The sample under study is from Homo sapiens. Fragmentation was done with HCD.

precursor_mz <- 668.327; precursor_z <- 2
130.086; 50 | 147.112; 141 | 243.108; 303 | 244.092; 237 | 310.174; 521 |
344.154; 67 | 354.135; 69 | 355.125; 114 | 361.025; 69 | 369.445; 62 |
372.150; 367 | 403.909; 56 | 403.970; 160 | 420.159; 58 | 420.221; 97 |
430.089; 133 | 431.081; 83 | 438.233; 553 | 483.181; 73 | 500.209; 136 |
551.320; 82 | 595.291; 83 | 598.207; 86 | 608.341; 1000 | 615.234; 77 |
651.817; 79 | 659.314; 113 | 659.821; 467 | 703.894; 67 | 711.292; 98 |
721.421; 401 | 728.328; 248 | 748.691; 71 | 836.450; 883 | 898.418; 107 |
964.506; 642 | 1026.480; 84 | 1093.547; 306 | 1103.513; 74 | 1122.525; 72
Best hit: AGNEQDLGIQYK
Confidence: 99%
Elemental formula: C57H90N16O21; Source protein: Catenin alpha-1 (CTNNA1, P35221); Position in protein: 167-178; Taxon: Homo sapiens
Ion assignments: 608.341 y5+, 836.450 y7+, 964.506 y8+, 438.233 y3+, 310.174 y2+, 659.821 p-NH3++, 721.421 y6+, 372.150 b4+, 1093.547 y9+, 243.108 b3+, 244.092 int NE, 147.112 y1+, 500.209 b5+, 355.125 b4-NH3+, 898.418 b9+, 711.292 b7-NH3+, 420.221 y3-H2O+, 598.207 b6-NH3+, 1026.480 b10+, 595.291 y10-H2O++, 551.320 y4+, 615.234 b6+, 483.181 b5-NH3+, 354.135 b4-H2O+, 344.154 a4+, 130.086 y1-NH3+